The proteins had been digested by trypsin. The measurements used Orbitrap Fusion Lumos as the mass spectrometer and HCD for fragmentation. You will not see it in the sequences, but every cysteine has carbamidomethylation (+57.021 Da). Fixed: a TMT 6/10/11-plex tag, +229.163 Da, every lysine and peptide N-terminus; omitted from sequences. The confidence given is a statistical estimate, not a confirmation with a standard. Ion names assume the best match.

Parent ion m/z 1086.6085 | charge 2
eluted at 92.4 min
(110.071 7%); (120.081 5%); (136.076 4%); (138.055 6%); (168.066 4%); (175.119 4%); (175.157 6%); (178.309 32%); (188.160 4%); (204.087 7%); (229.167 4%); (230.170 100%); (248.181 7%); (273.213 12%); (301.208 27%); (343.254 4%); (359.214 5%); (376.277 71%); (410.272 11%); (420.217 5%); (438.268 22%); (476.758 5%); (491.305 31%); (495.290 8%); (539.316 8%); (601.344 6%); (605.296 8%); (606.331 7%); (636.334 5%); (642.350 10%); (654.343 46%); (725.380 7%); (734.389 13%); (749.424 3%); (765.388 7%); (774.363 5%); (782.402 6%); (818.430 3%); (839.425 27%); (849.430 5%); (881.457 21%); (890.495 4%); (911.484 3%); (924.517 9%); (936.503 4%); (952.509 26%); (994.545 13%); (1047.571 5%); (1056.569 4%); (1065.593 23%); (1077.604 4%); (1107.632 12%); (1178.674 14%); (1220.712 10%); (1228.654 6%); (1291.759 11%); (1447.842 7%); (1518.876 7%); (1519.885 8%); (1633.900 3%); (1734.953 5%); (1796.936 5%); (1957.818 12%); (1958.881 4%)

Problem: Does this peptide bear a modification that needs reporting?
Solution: No.

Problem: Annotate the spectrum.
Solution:
* 110.071 = immonium H
* 120.081 = immonium F
* 230.170 = cleaved tag
* 273.213 = a1
* 301.208 = b1
* 376.277 = y1
* 410.272 = a2
* 438.268 = b2
* 476.758 = b8++
* 491.305 = y2
* 539.316 = b3
* 606.331 = y3
* 636.334 = b4-H2O
* 654.343 = b4
* 725.380 = b5
* 734.389 = y4
* 782.402 = b6
* 839.425 = b7
* 881.457 = y5
* 924.517 = a8
* 936.503 = y15++
* 952.509 = b8
* 994.545 = y6
* 1065.593 = b9
* 1077.604 = precursor-H2O++
* 1107.632 = y7
* 1178.674 = b10
* 1220.712 = y8
* 1291.759 = b11
* 1447.842 = y11
* 1518.876 = y12
* 1519.885 = y12 iso1
* 1633.900 = y13
* 1734.953 = y14
* 1796.936 = b15

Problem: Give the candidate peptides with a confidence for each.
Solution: AHTDAGGIILLFQDDK
Probability: 0.90
Also possible: AHTDAGGLILLFQDDK (prob. 0.05)
Leucine and isoleucine cannot be told apart here.

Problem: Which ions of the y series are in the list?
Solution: y1, y2, y3, y4, y5, y6, y7, y8, y11, y12, y13, y14 and y15.

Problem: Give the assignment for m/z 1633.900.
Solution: What appears at m/z 1633.900 is y13, namely the last 13 residues (DAGGIILLFQDDK), charge 1+.